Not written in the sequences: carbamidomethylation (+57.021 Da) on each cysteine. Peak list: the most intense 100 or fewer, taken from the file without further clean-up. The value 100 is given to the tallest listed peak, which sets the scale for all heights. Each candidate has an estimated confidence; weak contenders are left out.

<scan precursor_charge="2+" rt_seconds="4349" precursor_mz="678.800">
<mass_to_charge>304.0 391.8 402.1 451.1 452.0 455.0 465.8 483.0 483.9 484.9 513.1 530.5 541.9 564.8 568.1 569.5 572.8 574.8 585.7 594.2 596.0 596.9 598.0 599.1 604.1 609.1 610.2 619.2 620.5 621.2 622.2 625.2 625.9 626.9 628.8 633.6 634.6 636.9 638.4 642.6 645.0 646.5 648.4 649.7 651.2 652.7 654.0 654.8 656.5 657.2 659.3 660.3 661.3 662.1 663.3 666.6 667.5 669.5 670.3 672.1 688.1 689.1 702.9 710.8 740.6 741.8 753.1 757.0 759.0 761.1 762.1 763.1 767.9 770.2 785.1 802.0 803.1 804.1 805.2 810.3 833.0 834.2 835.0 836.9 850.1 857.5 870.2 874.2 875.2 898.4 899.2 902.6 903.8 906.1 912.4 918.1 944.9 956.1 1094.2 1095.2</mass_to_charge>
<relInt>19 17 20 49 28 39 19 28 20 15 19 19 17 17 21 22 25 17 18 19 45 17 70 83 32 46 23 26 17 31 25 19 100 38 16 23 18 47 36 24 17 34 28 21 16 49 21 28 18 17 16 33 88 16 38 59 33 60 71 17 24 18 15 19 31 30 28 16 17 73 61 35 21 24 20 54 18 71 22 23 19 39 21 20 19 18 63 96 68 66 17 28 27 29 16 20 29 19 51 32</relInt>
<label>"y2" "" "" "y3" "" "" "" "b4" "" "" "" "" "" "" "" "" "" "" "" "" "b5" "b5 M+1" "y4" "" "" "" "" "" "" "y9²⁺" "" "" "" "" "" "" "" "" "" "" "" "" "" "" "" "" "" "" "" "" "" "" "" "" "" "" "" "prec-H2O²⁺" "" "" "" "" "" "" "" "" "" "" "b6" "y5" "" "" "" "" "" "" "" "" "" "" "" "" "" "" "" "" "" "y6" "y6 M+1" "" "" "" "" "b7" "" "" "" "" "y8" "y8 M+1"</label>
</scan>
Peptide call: DM(+15.99)GYLYFFER (99%)
PTMs: oxidation on M2
Formula: C64H85N13O18S
Theoretical neutral mass: 1355.5856 Da
Bond coverage: 7 of 9
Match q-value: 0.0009
Measured neutral mass: 1355.585 Da
Order not shown by the fragments: G3-Y4, E9-R10

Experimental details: Proteolysis was carried out with trypsin. Fragment ions were generated by CID. Fragment m/z values are accurate only to about 0.5.